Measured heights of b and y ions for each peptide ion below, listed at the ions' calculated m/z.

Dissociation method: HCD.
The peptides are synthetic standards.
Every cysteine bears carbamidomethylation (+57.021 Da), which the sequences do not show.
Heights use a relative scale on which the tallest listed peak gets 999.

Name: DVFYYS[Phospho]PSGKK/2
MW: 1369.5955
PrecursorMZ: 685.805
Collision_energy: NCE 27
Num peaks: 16
147.113 110 y1+
215.103 629 b2+
275.208 60 y2+
332.229 40 y3+
362.171 569 b3+
419.261 20 y4+
423.691 30 y7++
505.223 130 y8++
516.314 440 y5+
525.234 130 b4+
578.757 999 y9++
628.292 120 y10++
683.312 240 y6+
846.376 599 y7+
1009.439 679 y8+
1156.507 509 y9+

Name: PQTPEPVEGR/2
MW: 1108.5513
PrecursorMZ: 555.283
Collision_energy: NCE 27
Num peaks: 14
226.119 609 b2+
232.140 80 y2+
327.166 579 b3+
361.183 20 y3+
392.203 70 y7++
442.727 70 y8++
506.757 20 y9++
553.262 40 b5+
557.304 180 y5+
686.347 40 y6+
783.400 999 y7+
878.425 20 b8+
884.447 659 y8+
1012.506 40 y9+

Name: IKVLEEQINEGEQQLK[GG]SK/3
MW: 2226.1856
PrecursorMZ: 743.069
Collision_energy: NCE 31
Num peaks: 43
147.113 190 y1+
234.145 709 y2+
242.186 549 b2+
341.255 390 b3+
420.745 110 b7++
423.246 70 y6++
454.339 130 b4+
476.283 999 y3+
477.287 190 b8++
487.767 50 y7++
516.278 70 y8++
534.308 40 b9++
580.799 60 y9++
583.381 200 b5+
589.367 829 y4+
598.830 90 b10++
627.340 70 b11++
637.820 140 y10++
691.862 70 b12++
694.362 110 y11++
712.424 260 b6+
717.425 549 y5+
755.891 30 b13++
758.392 40 y12++
819.920 90 b14++
822.913 60 y13++
840.483 759 b7+
845.484 579 y6+
887.434 90 y14++
943.976 100 y15++
953.567 370 b8+
974.527 250 y7+
993.511 130 y16++
1031.548 779 y8+
1057.558 70 y17++
1067.609 180 b9+
1160.591 260 y9+
1196.652 100 b10+
1253.674 70 b11+
1274.634 410 y10+
1382.716 80 b12+
1387.718 90 y11+
1510.775 40 b13+

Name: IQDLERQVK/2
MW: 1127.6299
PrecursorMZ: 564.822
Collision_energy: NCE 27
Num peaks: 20
147.113 260 y1+
242.150 410 b2+
246.181 80 y2+
357.177 230 b3+
374.240 20 y3+
386.737 90 y6++
442.235 200 b7++
444.251 80 y7++
470.261 10 b4+
491.769 70 b8++
508.280 779 y8++
530.341 170 y4+
599.304 30 b5+
659.383 130 y5+
755.405 50 b6+
772.468 230 y6+
883.463 160 b7+
887.495 999 y7+
982.532 320 b8+
1015.553 110 y8+

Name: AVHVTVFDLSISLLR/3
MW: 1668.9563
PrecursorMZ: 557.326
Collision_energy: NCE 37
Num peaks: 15
175.119 240 y1+
288.203 100 y2+
308.172 480 b3+
401.287 140 y3+
407.240 270 b4+
488.319 999 y4+
508.288 260 b5+
601.403 519 y5+
607.356 170 b6+
688.435 739 y6+
754.425 70 b7+
801.519 110 y7+
869.452 360 b8+
916.546 100 y8+
982.536 50 b9+

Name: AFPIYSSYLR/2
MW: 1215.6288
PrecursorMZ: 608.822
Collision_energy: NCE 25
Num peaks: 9
219.113 40 b2+
316.166 20 b3+
499.769 999 y8++
538.298 10 y4+
573.303 20 y9++
625.330 50 y5+
788.394 210 y6+
901.478 40 y7+
998.531 170 y8+

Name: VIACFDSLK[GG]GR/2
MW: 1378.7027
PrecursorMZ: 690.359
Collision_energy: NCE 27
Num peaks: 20
175.119 50 y1+
213.160 420 b2+
232.140 170 y2+
284.197 140 b3+
444.228 70 b4+
468.749 30 y7++
474.278 120 y3+
548.764 240 y8++
584.282 559 y9++
587.362 60 y4+
591.296 30 b5+
640.824 120 y10++
674.394 220 y5+
706.323 20 b6+
789.421 400 y6+
793.355 30 b7+
936.490 619 y7+
1096.520 490 y8+
1148.577 40 b9+
1167.557 999 y9+

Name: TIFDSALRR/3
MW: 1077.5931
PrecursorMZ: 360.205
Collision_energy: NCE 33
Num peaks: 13
175.119 410 y1+
215.139 60 b2+
222.656 10 y3++
258.174 30 y4++
301.690 999 y5++
331.220 20 y2+
359.204 150 y6++
432.738 809 y7++
444.304 30 y3+
489.280 80 y8++
515.341 10 y4+
602.373 80 y5+
717.400 50 y6+

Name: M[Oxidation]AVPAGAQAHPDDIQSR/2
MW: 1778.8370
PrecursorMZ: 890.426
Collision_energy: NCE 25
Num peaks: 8
219.080 143 b2+
318.148 357 b3+
731.855 999 y14++
781.390 143 y15++
830.400 285 y7+
950.451 214 b10+
967.459 143 y8+
1462.703 500 y14+

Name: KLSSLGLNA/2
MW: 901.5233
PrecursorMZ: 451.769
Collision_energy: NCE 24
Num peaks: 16
204.098 559 y2+
242.186 80 b2+
293.682 30 b6++
317.182 30 y3+
329.218 80 b3+
350.224 90 b7++
374.203 50 y4+
407.245 90 b8++
416.250 40 b4+
487.287 20 y5+
529.334 290 b5+
574.320 30 y6+
586.356 879 b6+
661.352 30 y7+
699.440 999 b7+
813.483 290 b8+

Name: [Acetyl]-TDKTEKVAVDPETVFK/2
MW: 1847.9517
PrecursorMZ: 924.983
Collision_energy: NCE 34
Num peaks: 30
147.113 200 y1+
294.181 529 y2+
387.187 100 b3+
393.250 160 y3+
488.235 160 b4+
494.297 210 y4+
565.290 50 b10++
617.278 180 b5+
678.338 30 b12++
720.393 999 y6+
728.862 60 b13++
731.893 10 y13++
745.373 120 b6+
778.396 20 b14++
795.940 20 y14++
835.420 120 y7+
844.441 200 b7+
853.454 20 y15++
915.478 110 b8+
934.488 70 y8+
1005.525 190 y9+
1014.547 110 b9+
1104.594 120 y10+
1129.573 230 b10+
1232.688 60 y11+
1355.669 10 b12+
1361.731 50 y12+
1456.717 20 b13+
1462.779 30 y13+
1555.785 20 b14+

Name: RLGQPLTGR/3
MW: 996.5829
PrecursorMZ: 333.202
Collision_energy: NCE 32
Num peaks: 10
175.119 529 y1+
228.140 20 b4++
232.140 90 y2+
270.192 80 b2+
272.166 30 y5++
327.214 330 b3+
333.188 999 y3+
446.272 210 y4+
455.272 629 b4+
543.325 140 y5+